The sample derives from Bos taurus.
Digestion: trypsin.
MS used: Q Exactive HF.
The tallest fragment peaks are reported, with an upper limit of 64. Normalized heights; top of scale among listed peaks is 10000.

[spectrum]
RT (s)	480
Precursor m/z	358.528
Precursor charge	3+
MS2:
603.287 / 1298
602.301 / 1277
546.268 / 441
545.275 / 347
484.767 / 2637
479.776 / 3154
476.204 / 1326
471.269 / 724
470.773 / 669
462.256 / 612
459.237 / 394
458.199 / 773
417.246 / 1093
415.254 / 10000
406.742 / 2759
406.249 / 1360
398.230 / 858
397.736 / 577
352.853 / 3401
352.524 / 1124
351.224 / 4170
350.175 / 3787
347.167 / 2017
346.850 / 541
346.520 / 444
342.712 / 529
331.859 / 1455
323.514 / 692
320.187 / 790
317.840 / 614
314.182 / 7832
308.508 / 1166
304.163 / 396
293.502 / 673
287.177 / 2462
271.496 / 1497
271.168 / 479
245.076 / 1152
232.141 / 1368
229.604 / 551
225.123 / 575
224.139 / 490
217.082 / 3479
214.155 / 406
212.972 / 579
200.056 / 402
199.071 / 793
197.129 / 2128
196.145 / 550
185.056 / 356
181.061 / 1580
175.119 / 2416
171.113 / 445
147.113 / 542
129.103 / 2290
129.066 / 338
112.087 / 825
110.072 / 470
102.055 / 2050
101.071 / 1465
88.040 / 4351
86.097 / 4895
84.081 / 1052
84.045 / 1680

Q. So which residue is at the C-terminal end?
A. Arginine [R].

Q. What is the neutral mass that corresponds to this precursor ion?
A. Neutral mass = 3 × (m/z − 1.00728) = 1072.562 Da.

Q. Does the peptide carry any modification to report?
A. No reportable modification.

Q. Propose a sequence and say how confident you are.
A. DEQKRIER, 0.99

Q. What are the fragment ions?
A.
mz,ion
84.045,immonium E-H2O
84.081,immonium K-NH3
86.097,immonium L/I
88.040,a1
101.071,immonium Q
102.055,immonium E
112.087,immonium R-NH3
175.119,y1
217.082,a2
245.076,b2
287.177,y4^2
304.163,y2
320.187,y7^3
342.712,y5-NH3^2
351.224,y5^2
352.524,precursor-H2O^3
352.853,precursor-NH3^3
406.249,y6-H2O^2
406.742,y6-NH3^2
415.254,y6^2
417.246,y3
470.773,y7-H2O^2
479.776,y7^2